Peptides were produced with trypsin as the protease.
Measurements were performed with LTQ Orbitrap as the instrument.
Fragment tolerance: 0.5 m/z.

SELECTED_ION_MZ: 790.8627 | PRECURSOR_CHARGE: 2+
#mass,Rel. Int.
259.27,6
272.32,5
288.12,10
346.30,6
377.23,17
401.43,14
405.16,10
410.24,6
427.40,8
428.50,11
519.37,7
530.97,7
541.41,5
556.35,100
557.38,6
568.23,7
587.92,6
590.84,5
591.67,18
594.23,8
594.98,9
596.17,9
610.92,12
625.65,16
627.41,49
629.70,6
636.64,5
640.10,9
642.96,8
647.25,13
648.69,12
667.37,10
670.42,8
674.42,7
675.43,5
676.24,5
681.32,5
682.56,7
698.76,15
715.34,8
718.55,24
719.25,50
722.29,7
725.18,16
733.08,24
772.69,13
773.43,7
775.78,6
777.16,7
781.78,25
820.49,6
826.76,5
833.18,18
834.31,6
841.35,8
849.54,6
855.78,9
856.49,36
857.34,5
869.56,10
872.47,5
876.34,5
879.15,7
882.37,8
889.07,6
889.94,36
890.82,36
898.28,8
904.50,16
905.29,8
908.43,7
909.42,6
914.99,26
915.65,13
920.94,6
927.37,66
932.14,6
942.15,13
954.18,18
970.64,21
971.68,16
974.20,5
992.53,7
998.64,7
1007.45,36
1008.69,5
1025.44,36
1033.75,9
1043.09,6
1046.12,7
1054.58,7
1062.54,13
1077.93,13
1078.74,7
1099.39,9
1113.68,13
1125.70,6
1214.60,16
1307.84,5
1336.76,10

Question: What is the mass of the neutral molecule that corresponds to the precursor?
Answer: Neutral mass: 1579.711 Da; formula: (m/z − 1.00728) × 2.

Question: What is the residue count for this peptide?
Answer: The peptide is 15 residues long.

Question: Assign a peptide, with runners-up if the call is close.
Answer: S[+79.9663]AQDETELAPLAGAK
Reliability: 99%

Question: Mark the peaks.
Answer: 346.30 = y_4, 556.35 = y_6, 557.38 = y_6 13C, 594.23 = b_5-NH3, 627.41 = y_7, 781.78 = precursor-H2O++, 841.35 = b_7, 856.49 = b_8-H3PO4, 857.34 = b_8-H3PO4 13C, 869.56 = y_9, 927.37 = b_9-H3PO4, 970.64 = y_10, 971.68 = y_10 13C, 1007.45 = b_9-H2O, 1025.44 = b_9, 1214.60 = y_12

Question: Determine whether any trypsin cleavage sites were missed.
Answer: None were missed.

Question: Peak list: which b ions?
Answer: b7 and b9.

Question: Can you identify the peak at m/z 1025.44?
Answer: The peak at m/z 1025.44 belongs to b_9, i.e. the first 9 residues (SAQDETELA), charge 1+.

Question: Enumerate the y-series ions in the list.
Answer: y4, y6, y7, y9, y10 and y12.